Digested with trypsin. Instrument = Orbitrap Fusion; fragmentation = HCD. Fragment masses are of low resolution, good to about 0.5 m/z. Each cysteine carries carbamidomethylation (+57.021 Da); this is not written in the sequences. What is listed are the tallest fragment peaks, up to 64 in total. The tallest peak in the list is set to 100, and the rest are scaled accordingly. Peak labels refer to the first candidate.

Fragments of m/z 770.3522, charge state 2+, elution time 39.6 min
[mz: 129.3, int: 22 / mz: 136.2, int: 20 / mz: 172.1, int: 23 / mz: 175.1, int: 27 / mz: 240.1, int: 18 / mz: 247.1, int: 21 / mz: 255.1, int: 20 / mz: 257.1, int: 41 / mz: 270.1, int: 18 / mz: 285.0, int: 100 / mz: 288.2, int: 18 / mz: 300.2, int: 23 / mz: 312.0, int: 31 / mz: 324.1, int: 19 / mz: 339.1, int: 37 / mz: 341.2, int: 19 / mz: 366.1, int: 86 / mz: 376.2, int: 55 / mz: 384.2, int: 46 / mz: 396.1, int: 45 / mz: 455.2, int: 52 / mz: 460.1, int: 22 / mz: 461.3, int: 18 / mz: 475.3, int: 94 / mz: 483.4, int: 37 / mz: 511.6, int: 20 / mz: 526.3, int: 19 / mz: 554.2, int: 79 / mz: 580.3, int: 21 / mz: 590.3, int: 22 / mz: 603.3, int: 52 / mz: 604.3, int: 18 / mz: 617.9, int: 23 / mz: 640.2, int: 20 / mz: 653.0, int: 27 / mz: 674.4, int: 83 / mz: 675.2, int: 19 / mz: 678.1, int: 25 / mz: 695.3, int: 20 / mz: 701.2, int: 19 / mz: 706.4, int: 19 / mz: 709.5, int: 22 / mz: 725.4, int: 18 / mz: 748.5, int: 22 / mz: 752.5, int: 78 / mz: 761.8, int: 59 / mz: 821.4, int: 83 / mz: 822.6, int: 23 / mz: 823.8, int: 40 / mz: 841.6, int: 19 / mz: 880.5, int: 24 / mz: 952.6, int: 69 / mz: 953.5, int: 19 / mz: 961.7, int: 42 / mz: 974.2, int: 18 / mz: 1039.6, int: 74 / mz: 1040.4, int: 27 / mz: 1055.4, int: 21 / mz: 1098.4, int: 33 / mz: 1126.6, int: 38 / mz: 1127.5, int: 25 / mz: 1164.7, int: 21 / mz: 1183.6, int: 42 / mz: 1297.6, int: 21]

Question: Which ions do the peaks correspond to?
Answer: y1 = 175.1 | b5 = 300.2 | b6-H2O = 339.1 | y3 = 376.2 | b7-H2O = 396.1 | y4 = 475.3 | y5 = 603.3 | y5 isotope = 604.3 | y6 = 674.4 | y6 isotope = 675.2 | b10-H2O = 701.2 | p-H2O^2+ = 761.8 | y7 = 821.4 | y8 = 952.6 | y8 isotope = 953.5 | y9 = 1039.6 | y10 = 1126.6 | y10 isotope = 1127.5 | y11 = 1183.6 | y13 = 1297.6

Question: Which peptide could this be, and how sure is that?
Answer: GGAGGGGSSMFAQVNSR - high, 99%